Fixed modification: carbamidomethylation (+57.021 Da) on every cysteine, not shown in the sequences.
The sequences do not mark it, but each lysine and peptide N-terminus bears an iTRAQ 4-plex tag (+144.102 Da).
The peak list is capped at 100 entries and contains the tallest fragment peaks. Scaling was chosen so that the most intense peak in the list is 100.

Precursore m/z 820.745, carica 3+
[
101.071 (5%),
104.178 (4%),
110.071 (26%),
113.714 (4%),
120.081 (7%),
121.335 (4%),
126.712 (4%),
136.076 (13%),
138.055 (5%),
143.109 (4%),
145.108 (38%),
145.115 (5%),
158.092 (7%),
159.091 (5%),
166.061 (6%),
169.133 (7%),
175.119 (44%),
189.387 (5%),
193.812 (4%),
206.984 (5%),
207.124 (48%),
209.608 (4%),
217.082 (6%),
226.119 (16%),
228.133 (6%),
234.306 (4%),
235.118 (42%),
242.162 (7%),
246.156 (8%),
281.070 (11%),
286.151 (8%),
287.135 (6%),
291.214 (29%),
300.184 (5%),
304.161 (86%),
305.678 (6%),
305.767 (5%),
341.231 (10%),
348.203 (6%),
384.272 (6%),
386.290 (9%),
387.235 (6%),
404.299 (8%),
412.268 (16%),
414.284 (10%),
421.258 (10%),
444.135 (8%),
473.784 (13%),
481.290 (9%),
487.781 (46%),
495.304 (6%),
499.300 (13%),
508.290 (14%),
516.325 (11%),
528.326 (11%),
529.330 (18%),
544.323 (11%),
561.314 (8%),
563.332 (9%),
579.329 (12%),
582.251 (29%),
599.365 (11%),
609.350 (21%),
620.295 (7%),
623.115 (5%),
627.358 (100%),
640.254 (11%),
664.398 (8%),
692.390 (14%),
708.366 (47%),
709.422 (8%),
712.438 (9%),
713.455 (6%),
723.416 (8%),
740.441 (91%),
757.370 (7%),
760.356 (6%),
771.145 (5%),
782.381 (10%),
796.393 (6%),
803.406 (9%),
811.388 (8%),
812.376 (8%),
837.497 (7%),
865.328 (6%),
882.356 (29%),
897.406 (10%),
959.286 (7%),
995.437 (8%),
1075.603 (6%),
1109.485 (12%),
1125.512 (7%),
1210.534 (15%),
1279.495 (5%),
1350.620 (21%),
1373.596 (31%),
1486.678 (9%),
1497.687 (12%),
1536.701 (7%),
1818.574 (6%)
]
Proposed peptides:
- PVASQLPHIYTNIGQDYDER (confident)
Modifications: only the fixed ones
Elemental formula: C106[13C]3H166N29[15N]O35
Bonds covered: 16 of 19
Source protein: Prohibitin (1700071K01Rik, Q3V2K0)
Location: 98-117
Taxon: Mus musculus
Peak annotations:
175.12	y1
304.16	y2
582.25	y4
882.36	y7
995.44	y8
1109.49	y9
1210.53	y10
1373.60	y11
1486.68	y12
812.38	y13^2
242.16	b1
341.23	b2
412.27	b3
499.30	b4
627.36	b5
740.44	b6
837.50	b7
487.78	b8^2
544.32	b9^2
158.09	y1-17
286.15	y2-18
287.14	y2-17
865.33	y7-17
481.29	b4-18
609.35	b5-18
723.42	b6-17
384.27	a3
599.37	a5
207.12	PH-28 internal
228.13	NI internal
235.12	PH internal
348.20	LPH internal
101.07	Q immonium
110.07	H immonium
136.08	Y immonium
145.11	tag ion

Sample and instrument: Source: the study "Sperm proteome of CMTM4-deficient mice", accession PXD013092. This sample is of Mus musculus origin. The peptides come from proteins digested with trypsin. Acquisition was done on Q Exactive.